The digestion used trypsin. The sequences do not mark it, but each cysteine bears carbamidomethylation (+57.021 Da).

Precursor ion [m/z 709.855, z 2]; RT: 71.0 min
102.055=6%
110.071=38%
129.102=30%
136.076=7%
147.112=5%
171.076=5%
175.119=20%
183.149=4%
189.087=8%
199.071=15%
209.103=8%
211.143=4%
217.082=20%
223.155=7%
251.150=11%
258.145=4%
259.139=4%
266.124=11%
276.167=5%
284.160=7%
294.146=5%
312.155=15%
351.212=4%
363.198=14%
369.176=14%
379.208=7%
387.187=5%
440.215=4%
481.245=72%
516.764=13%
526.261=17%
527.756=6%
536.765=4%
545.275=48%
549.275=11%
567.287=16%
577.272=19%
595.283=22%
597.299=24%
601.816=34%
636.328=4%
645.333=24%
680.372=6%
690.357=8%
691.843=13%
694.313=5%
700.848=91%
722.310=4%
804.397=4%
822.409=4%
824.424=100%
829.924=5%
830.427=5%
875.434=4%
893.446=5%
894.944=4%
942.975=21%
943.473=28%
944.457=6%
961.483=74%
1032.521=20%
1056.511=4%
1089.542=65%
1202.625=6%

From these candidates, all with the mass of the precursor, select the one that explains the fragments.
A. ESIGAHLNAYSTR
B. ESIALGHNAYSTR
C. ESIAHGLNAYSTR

Answer: A, ESIGAHLNAYSTR.

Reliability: very strong, 99%
Assigned peaks: 102.06 is a1, 110.07 is immonium H, 136.08 is immonium Y, 175.12 is y1, 189.09 is a2, 199.07 is b2-H2O, 209.10 is internal AH, 217.08 is b2, 223.16 is internal HL-CO, 251.15 is internal HL, 258.15 is internal SIG, 259.14 is y2-NH3, 266.12 is internal GAH, 276.17 is y2, 312.16 is b3-H2O, 363.20 is y3, 369.18 is b4-H2O, 379.21 is internal IGAH, 387.19 is b4, 440.22 is b5-H2O, 481.25 is y8^2, 516.76 is y9^2, 526.26 is y4, 536.77 is y10-NH3^2, 545.28 is y10^2, 567.29 is a6, 577.27 is b6-H2O, 595.28 is b6, 597.30 is y5, 601.82 is y11^2, 636.33 is y12-H2O^2, 645.33 is y12^2, 690.36 is b7-H2O, 694.31 is y6-NH3, 700.85 is precursor-H2O^2, 804.40 is b8-H2O, 822.41 is b8, 824.42 is y7, 875.43 is b9-H2O, 893.45 is b9, 943.47 is y8-H2O, 944.46 is y8-NH3, 961.48 is y8, 1032.52 is y9, 1056.51 is b10, 1089.54 is y10, 1202.63 is y11